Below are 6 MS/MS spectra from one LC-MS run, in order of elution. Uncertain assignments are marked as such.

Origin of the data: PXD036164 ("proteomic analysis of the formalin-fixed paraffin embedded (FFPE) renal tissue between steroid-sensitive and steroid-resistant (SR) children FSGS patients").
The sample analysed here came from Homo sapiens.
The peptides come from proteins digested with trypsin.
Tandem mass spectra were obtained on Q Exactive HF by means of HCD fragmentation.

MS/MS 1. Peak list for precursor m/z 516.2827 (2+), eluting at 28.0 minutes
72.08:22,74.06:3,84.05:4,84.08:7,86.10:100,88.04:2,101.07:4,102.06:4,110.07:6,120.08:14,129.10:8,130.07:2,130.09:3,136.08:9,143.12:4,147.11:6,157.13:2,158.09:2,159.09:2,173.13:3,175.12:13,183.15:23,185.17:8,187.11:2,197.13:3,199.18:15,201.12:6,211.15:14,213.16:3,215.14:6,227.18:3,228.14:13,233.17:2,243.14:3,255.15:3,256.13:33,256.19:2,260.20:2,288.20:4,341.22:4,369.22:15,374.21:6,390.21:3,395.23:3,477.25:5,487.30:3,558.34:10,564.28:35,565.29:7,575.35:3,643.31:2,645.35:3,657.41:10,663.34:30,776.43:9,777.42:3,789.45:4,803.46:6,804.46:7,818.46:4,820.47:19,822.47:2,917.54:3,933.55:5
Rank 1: [+27.9949]-NILVSSAGSR [good]
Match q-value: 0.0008
Measured neutral mass: 1030.551 Da
Fragment ions: 175.12 [y1+ +R], 390.21 [y4+ +AGS], 564.28 [y6+ +SS], 663.34 [y7+ +V], 776.43 [y8+ +L], 256.13 [b2+ +[+27.9949]-NI], 369.22 [b3+ +L], 158.09 [y1-NH3+], 228.14 [a2+], 341.22 [a3+], 185.17 [internal LV-CO], 187.11 [internal VS], 199.18 [internal IL-CO], 213.16 [internal LV], 227.18 [internal IL], 72.08 [immonium V], 86.10 [immonium L/I]

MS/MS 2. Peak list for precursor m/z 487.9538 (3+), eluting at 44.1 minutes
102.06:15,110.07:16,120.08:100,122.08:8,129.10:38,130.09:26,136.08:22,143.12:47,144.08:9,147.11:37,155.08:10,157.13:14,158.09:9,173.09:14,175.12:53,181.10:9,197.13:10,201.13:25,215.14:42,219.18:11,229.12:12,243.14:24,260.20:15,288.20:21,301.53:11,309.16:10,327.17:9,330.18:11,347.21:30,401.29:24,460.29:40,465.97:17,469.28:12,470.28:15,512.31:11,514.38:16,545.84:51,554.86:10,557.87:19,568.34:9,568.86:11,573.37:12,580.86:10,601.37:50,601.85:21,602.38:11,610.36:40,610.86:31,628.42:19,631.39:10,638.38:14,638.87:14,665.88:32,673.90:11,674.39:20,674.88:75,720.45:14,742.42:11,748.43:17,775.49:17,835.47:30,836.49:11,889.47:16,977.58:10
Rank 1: IEEIK[+14.0157]DFLLTAR [good]
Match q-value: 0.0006
Measured neutral mass: 1460.840 Da
Fragment ions: 175.12 [y1+ +R], 347.21 [y3+ +TA], 460.29 [y4+ +L], 573.37 [y5+ +L], 835.47 [y7+ +DF], 977.58 [y8+ +K[+14.0157]], 545.84 [y9++ +I], 610.36 [y10++ +E], 674.88 [y11++ +E], 243.14 [b2+ +IE], 889.47 [b7+], 158.09 [y1-NH3+], 330.18 [y3-NH3+], 601.85 [y10-NH3++], 665.88 [y11-H2O++], 215.14 [a2+], 155.08 [internal TA-H2O], 173.09 [internal TA], 102.06 [immonium E], 120.08 [immonium F]

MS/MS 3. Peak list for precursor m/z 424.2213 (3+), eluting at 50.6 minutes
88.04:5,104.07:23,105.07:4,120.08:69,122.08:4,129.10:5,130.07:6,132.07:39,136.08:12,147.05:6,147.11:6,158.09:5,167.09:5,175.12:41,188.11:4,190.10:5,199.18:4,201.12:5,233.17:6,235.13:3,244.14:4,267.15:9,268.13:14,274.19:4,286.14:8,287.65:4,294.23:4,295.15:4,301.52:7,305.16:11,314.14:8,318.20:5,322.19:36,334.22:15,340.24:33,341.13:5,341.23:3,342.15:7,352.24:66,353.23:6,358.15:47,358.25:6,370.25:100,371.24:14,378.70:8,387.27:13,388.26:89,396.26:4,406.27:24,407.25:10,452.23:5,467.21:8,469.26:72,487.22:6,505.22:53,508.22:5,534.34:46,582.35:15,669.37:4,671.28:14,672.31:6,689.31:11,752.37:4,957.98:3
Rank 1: YH[+57.0215]FPSLFFR [tentative]; or [+57.0215]-YHFPSLFFR [speculative]
Measured neutral mass: 1269.642 Da
Fragment ions under the best match: 175.12 [y1+ +R], 322.19 [y2+ +F], 469.26 [y3+ +F], 235.13 [y3++], 582.35 [y4+ +L], 669.37 [y5+ +S], 358.15 [b2+ +YH[+57.0215]], 505.22 [b3+ +F], 689.31 [b5+ +PS], 158.09 [y1-NH3+], 305.16 [y2-NH3+], 452.23 [y3-NH3+], 487.22 [b3-H2O+], 120.08 [immonium F], 136.08 [immonium Y]

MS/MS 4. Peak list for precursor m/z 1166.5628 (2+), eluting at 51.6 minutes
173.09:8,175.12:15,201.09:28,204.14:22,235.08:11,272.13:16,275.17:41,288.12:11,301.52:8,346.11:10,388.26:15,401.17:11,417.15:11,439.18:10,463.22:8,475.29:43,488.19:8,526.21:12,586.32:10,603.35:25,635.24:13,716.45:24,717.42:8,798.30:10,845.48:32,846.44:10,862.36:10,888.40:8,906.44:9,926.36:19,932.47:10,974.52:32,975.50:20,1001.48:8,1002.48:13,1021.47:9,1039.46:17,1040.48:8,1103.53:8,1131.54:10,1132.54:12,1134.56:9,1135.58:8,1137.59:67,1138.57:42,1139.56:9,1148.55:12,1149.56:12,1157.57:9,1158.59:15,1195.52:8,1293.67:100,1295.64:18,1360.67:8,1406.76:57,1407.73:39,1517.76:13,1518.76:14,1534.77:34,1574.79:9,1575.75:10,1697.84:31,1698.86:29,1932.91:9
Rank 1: AEAESM[+15.9949]YQIK[+27.9949]YEELQSLAGK [good]
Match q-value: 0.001
Measured neutral mass: 2331.111 Da
Fragment ions: 204.14 [y2+ +GK], 275.17 [y3+ +A], 388.26 [y4+ +L], 475.29 [y5+ +S], 603.35 [y6+ +Q], 716.45 [y7+ +L], 845.48 [y8+ +E], 974.52 [y9+ +E], 1137.59 [y10+ +Y], 1293.67 [y11+ +K[+27.9949]], 1406.76 [y12+ +I], 201.09 [b2+ +AE], 272.13 [b3+ +A], 401.17 [b4+ +E], 488.19 [b5+ +S], 635.24 [b6+ +M[+15.9949]], 798.30 [b7+ +Y], 926.36 [b8+ +Q], 1039.46 [b9+ +I], 1195.52 [b10+ +K[+27.9949]], 586.32 [y6-NH3+], 1517.76 [y13-NH3+], 862.36 [b8-CH4SO+], 1131.54 [b10-CH4SO+], 173.09 [a2+], 1134.56 [p-CH4SO++], 1157.57 [p-H2O++], 235.08 [internal SM[+15.9949]], 288.12 [internal AES], 1132.54 [b10-CH4SO+ 13C], 1518.76 [y13-NH3+ 13C]

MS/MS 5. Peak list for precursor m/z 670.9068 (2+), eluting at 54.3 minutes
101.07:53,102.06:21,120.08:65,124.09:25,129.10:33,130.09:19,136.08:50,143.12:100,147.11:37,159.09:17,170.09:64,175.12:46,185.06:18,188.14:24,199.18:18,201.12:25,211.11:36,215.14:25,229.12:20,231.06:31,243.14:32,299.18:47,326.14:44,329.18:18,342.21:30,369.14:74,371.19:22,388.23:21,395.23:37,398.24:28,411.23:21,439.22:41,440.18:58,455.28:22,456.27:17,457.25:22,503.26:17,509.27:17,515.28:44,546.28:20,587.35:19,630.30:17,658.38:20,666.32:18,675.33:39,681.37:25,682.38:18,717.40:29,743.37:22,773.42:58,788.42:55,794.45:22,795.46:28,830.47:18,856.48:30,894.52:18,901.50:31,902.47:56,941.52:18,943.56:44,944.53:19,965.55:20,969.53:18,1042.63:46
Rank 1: [+57.0215]-LQVLLLTDGVGR [fair]
Measured neutral mass: 1339.799 Da
Fragment ions: 175.12 [y1+ +R], 388.23 [y4+ +GVG], 503.26 [y5+ +D], 717.40 [y7+ +LT], 830.47 [y8+ +L], 943.56 [y9+ +L], 1042.63 [y10+ +V], 398.24 [b3+ +[+57.0215]-LQV], 143.12 [a1+], 101.07 [immonium Q]

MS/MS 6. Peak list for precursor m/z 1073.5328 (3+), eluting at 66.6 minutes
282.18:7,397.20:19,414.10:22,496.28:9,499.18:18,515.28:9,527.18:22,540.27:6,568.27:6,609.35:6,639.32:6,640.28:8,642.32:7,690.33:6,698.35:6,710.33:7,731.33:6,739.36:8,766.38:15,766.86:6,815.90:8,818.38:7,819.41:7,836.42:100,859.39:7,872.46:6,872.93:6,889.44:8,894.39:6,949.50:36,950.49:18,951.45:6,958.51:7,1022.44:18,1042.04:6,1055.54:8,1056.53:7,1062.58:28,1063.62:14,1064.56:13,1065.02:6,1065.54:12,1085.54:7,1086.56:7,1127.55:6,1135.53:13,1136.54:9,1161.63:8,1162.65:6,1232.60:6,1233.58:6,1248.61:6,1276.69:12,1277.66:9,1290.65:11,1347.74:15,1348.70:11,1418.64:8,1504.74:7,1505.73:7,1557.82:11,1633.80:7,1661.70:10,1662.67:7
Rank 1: DC[+47.9847]FIIYQGHHGDVGAPIADVILPGAAYTEK [tentative]
Measured neutral mass: 3217.577 Da
Fragment ions: 540.27 [y4+], 739.36 [y7+ +GAA], 836.42 [y8+ +P], 949.50 [y9+ +L], 1062.58 [y10+ +I], 1161.63 [y11+ +V], 1276.69 [y12+ +D], 1557.82 [y15+ +PIA], 950.49 [y19++], 414.10 [b3+ +DC[+47.9847]F], 527.18 [b4+ +I], 1661.70 [b15+], 1135.53 [b21++], 499.18 [a4+], 496.28 [internal PIADV]